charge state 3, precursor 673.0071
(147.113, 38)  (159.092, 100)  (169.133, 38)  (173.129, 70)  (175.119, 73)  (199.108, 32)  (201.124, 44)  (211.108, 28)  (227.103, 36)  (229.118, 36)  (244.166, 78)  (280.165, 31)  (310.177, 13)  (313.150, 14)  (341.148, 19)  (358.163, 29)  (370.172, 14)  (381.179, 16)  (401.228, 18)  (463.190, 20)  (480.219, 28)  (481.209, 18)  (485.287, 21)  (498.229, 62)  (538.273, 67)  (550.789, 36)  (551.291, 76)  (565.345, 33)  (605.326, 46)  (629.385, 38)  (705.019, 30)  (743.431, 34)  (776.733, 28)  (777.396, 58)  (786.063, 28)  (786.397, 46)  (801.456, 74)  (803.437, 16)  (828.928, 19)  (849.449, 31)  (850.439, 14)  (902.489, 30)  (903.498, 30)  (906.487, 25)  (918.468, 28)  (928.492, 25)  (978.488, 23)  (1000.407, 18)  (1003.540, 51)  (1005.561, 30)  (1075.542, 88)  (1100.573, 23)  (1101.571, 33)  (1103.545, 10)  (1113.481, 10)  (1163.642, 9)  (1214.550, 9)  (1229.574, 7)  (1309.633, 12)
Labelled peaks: y1 = 147.113; y2 = 244.166; y7 = 849.449; y8 = 978.488; y9 = 1075.542; y9(2+) = 538.273; y11 = 1309.633; b4 = 370.172; b5 = 498.229; b5-H2O = 480.219; PSQ internal = 313.150
Peptide call: QGPSQPLSFPENYQSLPK
Match probability: 90%
Molecular formula: C91H137N23O29
Theoretical neutral mass: 2015.9953 Da
Matched intensity: 23%
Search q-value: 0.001
Protein match: Pleckstrin homology domain-containing family A member 7 (Plekha7, Q3UIL6)

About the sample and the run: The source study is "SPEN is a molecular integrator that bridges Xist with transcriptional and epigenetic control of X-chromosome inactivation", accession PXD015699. The biological material was derived from Mus musculus. The sample: material: nuclear extract; extract: GFP-trap immunoprecipitate. Digestion was done with trypsin. Fragmentation: HCD; instrument: Q Exactive HF-X.